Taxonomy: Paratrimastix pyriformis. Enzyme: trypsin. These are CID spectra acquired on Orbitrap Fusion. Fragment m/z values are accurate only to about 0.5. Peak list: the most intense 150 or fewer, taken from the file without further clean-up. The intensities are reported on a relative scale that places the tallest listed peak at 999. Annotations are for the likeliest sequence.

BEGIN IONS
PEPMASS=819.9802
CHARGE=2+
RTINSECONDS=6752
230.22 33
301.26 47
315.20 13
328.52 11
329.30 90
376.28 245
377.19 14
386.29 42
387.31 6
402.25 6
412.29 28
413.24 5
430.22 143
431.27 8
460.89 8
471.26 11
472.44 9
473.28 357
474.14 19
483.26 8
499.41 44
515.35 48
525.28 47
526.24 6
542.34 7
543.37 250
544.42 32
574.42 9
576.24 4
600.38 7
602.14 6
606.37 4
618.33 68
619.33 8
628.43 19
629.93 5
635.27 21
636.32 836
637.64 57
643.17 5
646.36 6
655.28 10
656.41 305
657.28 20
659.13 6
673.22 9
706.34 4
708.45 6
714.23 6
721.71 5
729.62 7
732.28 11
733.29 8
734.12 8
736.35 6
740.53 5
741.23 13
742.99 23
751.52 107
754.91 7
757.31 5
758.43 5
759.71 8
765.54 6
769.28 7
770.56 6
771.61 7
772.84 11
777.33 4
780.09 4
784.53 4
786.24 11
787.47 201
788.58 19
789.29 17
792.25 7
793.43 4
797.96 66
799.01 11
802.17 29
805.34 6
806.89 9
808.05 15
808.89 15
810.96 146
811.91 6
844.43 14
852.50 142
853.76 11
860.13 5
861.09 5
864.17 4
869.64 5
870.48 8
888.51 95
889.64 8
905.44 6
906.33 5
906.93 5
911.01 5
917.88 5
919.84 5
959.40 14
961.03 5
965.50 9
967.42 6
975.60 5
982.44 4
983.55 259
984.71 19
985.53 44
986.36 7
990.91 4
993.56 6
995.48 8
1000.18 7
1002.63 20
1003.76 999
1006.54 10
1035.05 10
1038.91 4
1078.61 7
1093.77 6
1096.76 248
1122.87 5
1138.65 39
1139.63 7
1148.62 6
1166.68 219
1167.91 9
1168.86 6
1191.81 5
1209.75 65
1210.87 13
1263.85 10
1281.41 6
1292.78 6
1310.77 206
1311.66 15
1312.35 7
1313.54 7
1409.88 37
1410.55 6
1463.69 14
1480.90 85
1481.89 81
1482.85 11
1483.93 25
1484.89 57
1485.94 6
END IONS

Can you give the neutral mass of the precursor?
Evaluating 2 × (m/z − 1.00728) gives 1637.946 Da.

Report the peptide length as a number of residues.
Number of residues: 10.

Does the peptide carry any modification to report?
Yes, the peptide bears a TMT 6/10/11-plex tag on the N-terminus and a TMT 6/10/11-plex tag on K10.

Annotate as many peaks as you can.
y1 376.28
y2 473.28
y3 636.32
y4 751.52
y5 852.50
y6 983.55
y7 1096.76
y8 1209.75
y9 1310.77
b1 329.30
b2 430.22
b3 543.37
b4 656.41
b5 787.47
b6 888.51
b7 1003.76
b8 1166.68
y3-H2O 618.33
b2-H2O 412.29
b3-H2O 525.28
b7-H2O 985.53
a1 301.26
a3 515.35
a8 1138.65
precursor-H2O^2 810.96
y1 13C 377.19
b2-H2O 13C 413.24
b2 13C 431.27
y2 13C 474.14
b3-H2O 13C 526.24
b3 13C 544.42
y3-H2O 13C 619.33
b4 13C 657.28
b5 13C 788.58
b6 13C 889.64
y6 13C 984.71
b7-H2O 13C 986.36
y8 13C 1210.87
y9 13C 1311.66

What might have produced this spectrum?
[TMT6plex]-VTIIMTDYPK[TMT6plex] (0.99)

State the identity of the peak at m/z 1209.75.
mz=1209.75; ion=y8; description=the last 8 residues (IIMTDYPK), charge 1+

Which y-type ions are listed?
y1, y2, y3, y4, y5, y6, y7, y8 and y9.

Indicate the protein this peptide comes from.
Signal peptidase complex catalytic subunit SEC11 (PAPYR_965, A0ABQ8UXP8), residues 153 to 162.

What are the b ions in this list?
b1, b2, b3, b4, b5, b6, b7 and b8.